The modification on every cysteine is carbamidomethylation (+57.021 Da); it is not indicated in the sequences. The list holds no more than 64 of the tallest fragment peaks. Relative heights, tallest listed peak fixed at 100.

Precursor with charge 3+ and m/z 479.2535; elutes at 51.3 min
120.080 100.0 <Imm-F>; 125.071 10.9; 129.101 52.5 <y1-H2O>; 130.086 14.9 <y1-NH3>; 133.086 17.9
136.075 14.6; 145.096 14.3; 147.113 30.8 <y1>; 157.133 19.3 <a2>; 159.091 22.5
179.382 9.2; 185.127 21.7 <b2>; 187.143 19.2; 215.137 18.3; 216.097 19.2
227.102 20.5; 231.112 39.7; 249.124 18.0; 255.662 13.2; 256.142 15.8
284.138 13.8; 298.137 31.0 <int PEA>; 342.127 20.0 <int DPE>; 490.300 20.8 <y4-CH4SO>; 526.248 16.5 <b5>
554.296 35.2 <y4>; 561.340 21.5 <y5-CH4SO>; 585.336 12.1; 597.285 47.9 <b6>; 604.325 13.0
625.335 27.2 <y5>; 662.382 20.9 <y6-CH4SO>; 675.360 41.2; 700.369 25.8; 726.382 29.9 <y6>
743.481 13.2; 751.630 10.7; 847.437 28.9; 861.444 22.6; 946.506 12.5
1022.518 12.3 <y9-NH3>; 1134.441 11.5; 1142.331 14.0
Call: LADPEALTAFM[Oxidation]LK
ID confidence: confident
Next best: -
Explained intensity: 53%; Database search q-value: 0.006; Protein: Protein transport protein Sec24C (sec-24.1, Q19371); Residues: 870-882; Stretches of unproven order: L1-A2, D3-E5, F10-L12

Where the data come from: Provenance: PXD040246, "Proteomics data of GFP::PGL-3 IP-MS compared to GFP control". Sampled organism(s): Caenorhabditis elegans. Recorded for this sample: material: embryos; treatment: heat stress (26 °C); extract: GFP-Trap immunoprecipitation. Cleavage enzyme: trypsin. Fragment spectra were generated by HCD and measured on Orbitrap Exploris 480.